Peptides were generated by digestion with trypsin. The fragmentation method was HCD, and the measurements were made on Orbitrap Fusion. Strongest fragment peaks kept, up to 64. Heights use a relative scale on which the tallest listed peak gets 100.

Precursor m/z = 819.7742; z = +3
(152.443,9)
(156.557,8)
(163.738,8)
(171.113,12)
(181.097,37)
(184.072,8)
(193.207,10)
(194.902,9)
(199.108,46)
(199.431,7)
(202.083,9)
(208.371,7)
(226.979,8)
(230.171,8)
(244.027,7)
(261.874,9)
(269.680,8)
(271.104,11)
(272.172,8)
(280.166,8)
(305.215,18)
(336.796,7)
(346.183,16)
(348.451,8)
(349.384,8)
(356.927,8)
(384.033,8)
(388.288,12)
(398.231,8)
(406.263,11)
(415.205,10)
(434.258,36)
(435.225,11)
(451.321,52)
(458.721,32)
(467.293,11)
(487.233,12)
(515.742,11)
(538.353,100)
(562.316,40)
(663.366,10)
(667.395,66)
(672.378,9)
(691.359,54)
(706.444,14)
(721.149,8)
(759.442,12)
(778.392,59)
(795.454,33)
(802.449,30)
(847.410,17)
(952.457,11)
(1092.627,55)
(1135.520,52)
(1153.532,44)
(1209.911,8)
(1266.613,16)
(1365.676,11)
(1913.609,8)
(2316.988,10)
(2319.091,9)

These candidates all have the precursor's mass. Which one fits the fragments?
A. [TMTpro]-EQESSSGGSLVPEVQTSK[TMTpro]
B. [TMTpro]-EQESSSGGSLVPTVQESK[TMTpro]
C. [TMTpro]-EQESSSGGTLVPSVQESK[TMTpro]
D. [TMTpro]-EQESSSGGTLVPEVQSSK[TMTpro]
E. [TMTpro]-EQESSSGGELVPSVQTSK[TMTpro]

The answer is B.

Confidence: 99%
Annotated peaks: 538.35 (y2); 667.40 (y3); 778.39 (b4); 1092.63 (y7); 691.36 (b3); 1135.52 (b9-H2O); 451.32 (y1); 199.11 (internal PT); 1153.53 (b9); 562.32 (b2); 181.10 (internal PT-H2O); 434.26 (b1); 795.45 (y4); 305.22 (intact tag); 847.41 (b5-H2O); 1266.61 (b10); 171.11 (internal PT-CO); 952.46 (b6); 1365.68 (b11); 406.26 (a1); 663.37 (a3); 202.08 (internal SGG); 269.68 (y2^2); 398.23 (y4^2); 184.07 (internal SGG-H2O)